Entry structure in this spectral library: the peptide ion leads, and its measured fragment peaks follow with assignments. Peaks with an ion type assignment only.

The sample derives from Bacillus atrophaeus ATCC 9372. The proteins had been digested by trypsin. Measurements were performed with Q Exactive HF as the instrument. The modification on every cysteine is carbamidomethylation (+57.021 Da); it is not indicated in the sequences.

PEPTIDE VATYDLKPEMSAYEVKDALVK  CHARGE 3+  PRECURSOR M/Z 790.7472
171.112	100	b2
272.160	39	b3
300.154	24	internal DAL
380.142	100	internal TYD
428.247	35	internal KDAL
430.299	44	y4
527.316	52	y5-18
545.325	38	y5
550.249	40	b5
673.416	32	y6
677.354	28	y12(2+)
734.041	51	y19(3+)
757.721	45	y20(3+)
772.490	35	y7
854.456	43	y15(2+)
901.528	64	y8
997.482	75	b18-18(2+)
1064.587	62	y9
1579.817	98	y14
Certainty: secure

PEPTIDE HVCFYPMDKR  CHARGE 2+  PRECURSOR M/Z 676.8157
110.071	69	imm. H
175.118	28	y1
209.140	100	a2
237.133	65	b2
303.214	85	y2
646.329	27	y5
707.288	15	b5
956.459	16	y7
1116.492	68	y8
Certainty: secure

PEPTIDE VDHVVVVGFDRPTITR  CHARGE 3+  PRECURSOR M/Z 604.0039
171.148	6	internal VV-28
175.119	13	y1
199.144	5	internal VV
209.138	7	internal HV-28
225.097	5	internal DH-28
237.133	13	internal HV
253.092	12	internal DH
334.150	9	b3-18
352.160	37	b3
372.228	14	y6(2+)
451.228	11	b4
531.785	9	y9(2+)
532.636	17	y14(3+)
550.302	4	b5
570.979	6	y15(3+)
581.324	8	y10(2+)
587.350	9	y5
597.993	9	precursor-18(3+)
630.855	30	y11(2+)
680.390	100	y12(2+)
729.924	44	y13(2+)
798.451	7	y14(2+)
855.966	4	y15(2+)
Certainty: secure